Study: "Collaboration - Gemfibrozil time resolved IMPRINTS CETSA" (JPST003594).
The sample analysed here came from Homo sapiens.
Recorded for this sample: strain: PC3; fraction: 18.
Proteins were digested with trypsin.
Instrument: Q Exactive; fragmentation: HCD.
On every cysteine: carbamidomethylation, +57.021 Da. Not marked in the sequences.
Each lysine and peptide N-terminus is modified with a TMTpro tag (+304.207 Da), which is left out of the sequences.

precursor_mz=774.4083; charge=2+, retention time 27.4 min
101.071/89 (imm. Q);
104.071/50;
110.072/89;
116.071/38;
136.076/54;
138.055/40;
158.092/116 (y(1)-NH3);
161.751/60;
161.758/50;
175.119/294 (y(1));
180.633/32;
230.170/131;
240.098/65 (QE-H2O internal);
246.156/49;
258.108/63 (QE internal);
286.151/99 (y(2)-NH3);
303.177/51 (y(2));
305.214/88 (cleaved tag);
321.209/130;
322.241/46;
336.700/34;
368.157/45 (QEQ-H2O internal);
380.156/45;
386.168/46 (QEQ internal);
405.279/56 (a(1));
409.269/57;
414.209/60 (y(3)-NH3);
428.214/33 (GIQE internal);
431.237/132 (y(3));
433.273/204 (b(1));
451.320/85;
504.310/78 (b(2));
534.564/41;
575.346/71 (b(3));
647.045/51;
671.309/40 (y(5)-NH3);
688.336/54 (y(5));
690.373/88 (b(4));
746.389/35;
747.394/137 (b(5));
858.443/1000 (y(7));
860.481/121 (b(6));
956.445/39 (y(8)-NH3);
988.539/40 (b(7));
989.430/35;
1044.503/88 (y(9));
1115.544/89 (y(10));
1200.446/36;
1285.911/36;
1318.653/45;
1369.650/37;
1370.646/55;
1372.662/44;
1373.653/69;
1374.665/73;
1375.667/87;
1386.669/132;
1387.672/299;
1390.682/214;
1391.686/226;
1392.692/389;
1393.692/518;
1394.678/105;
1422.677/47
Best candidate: QAADGIQEQQR - very high
Formula: C57[13C]7H107N19[15N]2O23
Precursor mass error: -0.2 ppm
Intensity explained: 48%
Cleavages seen: 10 of 10
Source protein: Adenylosuccinate synthetase isozyme 2 (ADSS2, P30520)
Organism: Homo sapiens
Precursor neutral mass: 1546.802 Da
Peptide ends: one end was not made by the enzyme
Order not shown by the fragments: none